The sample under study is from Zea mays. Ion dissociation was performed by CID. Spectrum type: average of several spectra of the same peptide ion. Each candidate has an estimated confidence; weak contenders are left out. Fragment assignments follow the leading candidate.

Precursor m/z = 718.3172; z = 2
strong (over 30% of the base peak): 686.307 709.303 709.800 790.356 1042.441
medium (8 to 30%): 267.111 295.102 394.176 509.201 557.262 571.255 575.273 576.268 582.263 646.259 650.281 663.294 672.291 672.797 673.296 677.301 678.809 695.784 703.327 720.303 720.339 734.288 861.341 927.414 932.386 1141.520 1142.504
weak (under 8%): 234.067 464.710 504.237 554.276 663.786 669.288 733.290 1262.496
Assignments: y(4) at 504.237; y(5) +A at 575.273; y(6) +Q at 703.327; y(7) +S at 790.356; y(8) +H at 927.414; y(9) +D at 1042.441; y(10) +V at 1141.520; y(10)++ at 571.255; b(2) +M(ox)F at 295.102; b(3) +V at 394.176; b(4) +D at 509.201; b(5) +H at 646.259; b(6) +S at 733.290; b(7) +Q at 861.341; b(8) +A at 932.386; y(5)-H2O at 557.262; y(6)-NH3 at 686.307; b(5)-CH4SO at 582.263; b(6)-CH4SO at 669.288; a(2) at 267.111; p-H2O++ at 709.303; p-NH3++ at 709.800; y(5) M+1 at 576.268
Potential peptides:
1) M(ox)FVDHSQAEAER: very strong
PTMs: oxidation on M1
Chemical formula: C59H90N18O22S
Monoisotopic mass: 1434.6198 Da
Share of listed intensity explained: 69%
Residues whose order the peaks leave open: M1-F2, E9-R12